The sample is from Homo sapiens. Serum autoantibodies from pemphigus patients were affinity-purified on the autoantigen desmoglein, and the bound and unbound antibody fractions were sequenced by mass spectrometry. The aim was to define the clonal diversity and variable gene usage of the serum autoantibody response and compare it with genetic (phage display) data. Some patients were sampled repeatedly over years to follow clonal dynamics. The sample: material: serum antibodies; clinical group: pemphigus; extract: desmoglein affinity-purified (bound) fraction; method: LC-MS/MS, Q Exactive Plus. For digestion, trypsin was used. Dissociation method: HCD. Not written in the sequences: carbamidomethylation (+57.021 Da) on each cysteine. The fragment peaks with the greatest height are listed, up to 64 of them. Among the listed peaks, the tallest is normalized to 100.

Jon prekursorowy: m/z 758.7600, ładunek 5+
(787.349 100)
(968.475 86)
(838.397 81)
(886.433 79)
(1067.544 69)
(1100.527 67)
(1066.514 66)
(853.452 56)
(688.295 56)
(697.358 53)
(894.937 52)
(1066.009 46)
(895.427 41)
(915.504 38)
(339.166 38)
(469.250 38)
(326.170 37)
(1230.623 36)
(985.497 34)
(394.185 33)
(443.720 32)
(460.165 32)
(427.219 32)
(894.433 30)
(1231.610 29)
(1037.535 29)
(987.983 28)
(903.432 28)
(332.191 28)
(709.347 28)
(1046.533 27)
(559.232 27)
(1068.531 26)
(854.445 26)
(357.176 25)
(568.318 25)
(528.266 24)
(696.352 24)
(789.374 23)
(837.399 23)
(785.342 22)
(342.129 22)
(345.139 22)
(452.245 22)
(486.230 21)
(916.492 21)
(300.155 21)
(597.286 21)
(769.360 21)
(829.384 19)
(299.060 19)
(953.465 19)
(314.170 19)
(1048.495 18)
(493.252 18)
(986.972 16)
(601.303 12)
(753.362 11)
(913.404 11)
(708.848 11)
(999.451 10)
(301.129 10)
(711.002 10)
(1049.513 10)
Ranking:
1. TPEVTCVVVDVSQEDPEVQFNWYVDGVEVHNAK picked at isotope +1 | 0.80
Measured neutral mass: 3788.764 Da (M+1 peak)
Identified fragments: 300.155: a3, 301.129: NW internal, 314.170: VVD internal, 326.170: PEV internal, 332.191: y3, 339.166: EVQ-H2O internal, 342.129: EDP internal, 345.139: SQE internal, 357.176: EVQ internal, 427.219: b4, 460.165: SQED internal, 469.250: y4, 528.266: b5, 568.318: y5, 688.295: b6, 697.358: y6, 708.848: y12++, 709.347: y12++ M+1, 711.002: y18+++, 769.360: b7-H2O, 853.452: y8, 886.433: b8, 894.433: y15-H2O++, 894.937: y15-H2O++ M+1, 903.432: y15++, 968.475: y9, 985.497: b9, 1066.009: y18++, 1066.514: y18++ M+1, 1067.544: y10, 1100.527: b10, 1230.623: y11